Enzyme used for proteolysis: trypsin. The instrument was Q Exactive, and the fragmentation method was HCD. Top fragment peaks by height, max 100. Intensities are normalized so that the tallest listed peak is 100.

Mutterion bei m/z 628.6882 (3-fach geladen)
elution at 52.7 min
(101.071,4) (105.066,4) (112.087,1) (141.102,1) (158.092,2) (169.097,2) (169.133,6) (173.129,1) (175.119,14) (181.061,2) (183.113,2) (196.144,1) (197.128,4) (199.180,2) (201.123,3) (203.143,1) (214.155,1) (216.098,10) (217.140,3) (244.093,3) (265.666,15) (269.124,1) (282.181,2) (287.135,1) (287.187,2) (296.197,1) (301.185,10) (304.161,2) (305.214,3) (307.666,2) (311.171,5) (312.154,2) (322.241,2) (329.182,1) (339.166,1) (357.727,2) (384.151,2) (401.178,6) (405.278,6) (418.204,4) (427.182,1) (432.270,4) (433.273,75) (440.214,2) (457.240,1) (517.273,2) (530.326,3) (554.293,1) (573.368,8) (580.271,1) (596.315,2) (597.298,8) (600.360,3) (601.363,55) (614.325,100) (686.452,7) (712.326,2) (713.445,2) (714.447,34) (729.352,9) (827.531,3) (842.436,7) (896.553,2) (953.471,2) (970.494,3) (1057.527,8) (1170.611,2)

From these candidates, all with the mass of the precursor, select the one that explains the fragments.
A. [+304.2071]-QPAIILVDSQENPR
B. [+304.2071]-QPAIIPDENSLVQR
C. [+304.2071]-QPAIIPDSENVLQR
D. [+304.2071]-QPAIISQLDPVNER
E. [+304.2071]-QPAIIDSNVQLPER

[+304.2071]-QPAIISQLDPVNER, choice D. b and y ions matched in the spectrum: 8 for A, 8 for B, 8 for C, 16 for D and 9 for E.

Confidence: 0.99
Fragment assignments: 175.12 y1 | 304.16 y2 | 418.20 y3 | 517.27 y4 | 614.33 y5 | 307.67 y5^2 | 729.35 y6 | 842.44 y7 | 970.49 y8 | 1057.53 y9 | 1170.61 y10 | 433.27 b1 | 530.33 b2 | 601.36 b3 | 714.45 b4 | 827.53 b5 | 158.09 y1-NH3 | 287.14 y2-NH3 | 401.18 y3-NH3 | 596.32 y5-H2O | 597.30 y5-NH3 | 712.33 y6-NH3 | 953.47 y8-NH3 | 896.55 b6-H2O | 405.28 a1 | 573.37 a3 | 686.45 a4 | 141.10 internal PA-CO | 169.10 internal PA | 169.13 internal PV-CO | 173.13 internal IS-CO | 183.11 internal IS-H2O | 197.13 internal PV | 201.12 internal IS | 216.10 internal SQ | 244.09 internal NE | 282.18 internal PAI | 311.17 internal PVN | 312.15 internal DPV | 329.18 internal ISQ | 440.21 internal PVNE | 101.07 imm(Q) | 112.09 imm(R-NH3) | 305.21 intact tag